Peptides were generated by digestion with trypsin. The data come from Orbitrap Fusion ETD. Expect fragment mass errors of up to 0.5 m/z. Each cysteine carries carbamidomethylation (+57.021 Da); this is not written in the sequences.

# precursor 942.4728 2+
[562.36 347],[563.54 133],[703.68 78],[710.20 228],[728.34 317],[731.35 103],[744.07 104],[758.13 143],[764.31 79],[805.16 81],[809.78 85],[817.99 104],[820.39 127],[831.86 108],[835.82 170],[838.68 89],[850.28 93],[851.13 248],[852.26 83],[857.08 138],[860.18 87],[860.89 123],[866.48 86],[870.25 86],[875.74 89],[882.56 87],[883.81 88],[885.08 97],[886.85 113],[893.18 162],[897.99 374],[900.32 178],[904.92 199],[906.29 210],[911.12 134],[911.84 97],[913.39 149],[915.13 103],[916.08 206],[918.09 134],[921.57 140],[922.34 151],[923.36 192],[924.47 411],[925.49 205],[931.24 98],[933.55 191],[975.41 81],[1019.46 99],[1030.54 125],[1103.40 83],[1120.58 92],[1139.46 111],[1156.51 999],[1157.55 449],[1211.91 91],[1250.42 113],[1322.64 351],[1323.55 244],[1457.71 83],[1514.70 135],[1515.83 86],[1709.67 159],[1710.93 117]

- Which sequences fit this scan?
  1. LAGKGTAEPHSASDAGMKR (prob. 99%)

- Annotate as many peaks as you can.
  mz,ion
562.36,y5+
563.54,y5+ isotope
710.20,b8-H2O+
728.34,b8+
758.13,y15++
764.31,y7+
922.34,y9+
933.55,prec-H2O++
1120.58,b12+
1139.46,y11-NH3+
1156.51,y11+
1157.55,y11+ isotope
1322.64,b14+
1323.55,b14+ isotope
1457.71,y14+
1514.70,y15+
1515.83,y15+ isotope
1709.67,b18+